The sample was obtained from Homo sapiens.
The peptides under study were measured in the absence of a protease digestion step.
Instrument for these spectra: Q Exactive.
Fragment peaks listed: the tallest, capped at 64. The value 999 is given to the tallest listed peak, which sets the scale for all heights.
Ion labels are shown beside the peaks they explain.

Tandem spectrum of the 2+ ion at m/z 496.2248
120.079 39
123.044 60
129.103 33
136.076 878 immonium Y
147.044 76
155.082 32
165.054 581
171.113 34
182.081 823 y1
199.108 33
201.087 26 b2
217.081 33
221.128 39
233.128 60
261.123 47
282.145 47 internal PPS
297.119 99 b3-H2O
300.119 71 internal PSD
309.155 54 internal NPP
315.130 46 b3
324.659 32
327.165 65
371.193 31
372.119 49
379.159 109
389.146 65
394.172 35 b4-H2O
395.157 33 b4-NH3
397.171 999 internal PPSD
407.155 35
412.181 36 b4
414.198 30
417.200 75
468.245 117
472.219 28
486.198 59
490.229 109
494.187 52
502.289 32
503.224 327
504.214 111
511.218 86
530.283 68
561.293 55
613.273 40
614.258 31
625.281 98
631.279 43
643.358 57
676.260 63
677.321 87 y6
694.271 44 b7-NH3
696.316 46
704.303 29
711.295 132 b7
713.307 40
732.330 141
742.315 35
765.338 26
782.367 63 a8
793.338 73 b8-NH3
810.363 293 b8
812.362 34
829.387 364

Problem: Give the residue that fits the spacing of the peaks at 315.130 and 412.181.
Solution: Between the peaks lies a gap of 97.051, matching proline (P), for which the residue mass is 97.053.

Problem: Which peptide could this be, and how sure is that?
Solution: {"EANPPSDVY": "very high, 99%"}